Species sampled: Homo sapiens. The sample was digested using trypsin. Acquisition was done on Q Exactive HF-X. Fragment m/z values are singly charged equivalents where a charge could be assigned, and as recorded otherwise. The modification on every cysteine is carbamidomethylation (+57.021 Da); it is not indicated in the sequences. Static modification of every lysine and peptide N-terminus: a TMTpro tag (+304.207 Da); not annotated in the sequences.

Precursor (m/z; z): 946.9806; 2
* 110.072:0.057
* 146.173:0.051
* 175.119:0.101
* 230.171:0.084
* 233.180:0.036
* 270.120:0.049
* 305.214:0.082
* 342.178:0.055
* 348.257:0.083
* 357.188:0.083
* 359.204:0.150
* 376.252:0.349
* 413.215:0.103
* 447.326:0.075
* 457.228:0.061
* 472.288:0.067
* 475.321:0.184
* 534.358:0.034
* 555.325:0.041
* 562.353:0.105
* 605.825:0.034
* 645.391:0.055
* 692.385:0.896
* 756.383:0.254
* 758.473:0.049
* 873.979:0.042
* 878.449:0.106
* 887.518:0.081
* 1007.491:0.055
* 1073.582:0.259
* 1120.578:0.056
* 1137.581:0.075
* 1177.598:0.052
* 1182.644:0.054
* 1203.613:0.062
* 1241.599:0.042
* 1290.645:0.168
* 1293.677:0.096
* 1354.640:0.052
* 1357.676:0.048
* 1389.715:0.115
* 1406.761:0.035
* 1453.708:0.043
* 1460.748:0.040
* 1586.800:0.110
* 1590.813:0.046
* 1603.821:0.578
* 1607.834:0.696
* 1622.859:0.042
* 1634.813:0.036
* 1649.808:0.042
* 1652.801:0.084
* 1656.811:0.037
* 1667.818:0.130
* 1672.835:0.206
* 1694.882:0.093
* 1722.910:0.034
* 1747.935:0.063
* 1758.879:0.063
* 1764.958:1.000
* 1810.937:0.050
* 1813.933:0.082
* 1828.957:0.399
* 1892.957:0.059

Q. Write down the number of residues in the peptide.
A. 14 amino acid residues.

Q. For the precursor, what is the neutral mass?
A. 1891.947 Da, where the mass equals 2 times (m/z − 1.00728).

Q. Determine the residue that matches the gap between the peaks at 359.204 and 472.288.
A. A difference of 113.084 is observed; it matches leucine or isoleucine (L/I), residue mass 113.084.

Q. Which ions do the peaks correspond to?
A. H immonium at 110.072, y1 at 175.119, intact tag at 305.214, y3-17 at 342.178, a1 at 348.257, y3 at 359.204, b1 at 376.252, a2 at 447.326, y4 at 472.288, b2 at 475.321, a3 at 534.358, y5-64 at 555.325, b3 at 562.353, b4-64 at 645.391, y6-64 at 692.385, y6 at 756.383, b5-64 at 758.473, y8-64 at 878.449, b6-64 at 887.518, y9-64 at 1007.491, b8-64 at 1073.582, y10-64 at 1120.578, b8 at 1137.581, y12-64 at 1354.640, b10-64 at 1357.676, y13-64 at 1453.708, precursor at 1892.957

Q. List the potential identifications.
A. AVSM(ox)LEADHM(ox)LPSR (prob. 98%)

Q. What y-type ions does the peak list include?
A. y1, y3, y4 and y6.

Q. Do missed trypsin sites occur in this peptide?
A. Count: 0.

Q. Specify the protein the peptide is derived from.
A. Plakophilin-2 (PKP2, Q99959), residues 356 to 369.

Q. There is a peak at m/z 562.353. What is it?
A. The ion at m/z 562.353 is b3, corresponding to the first 3 residues (AVS), charge 1+.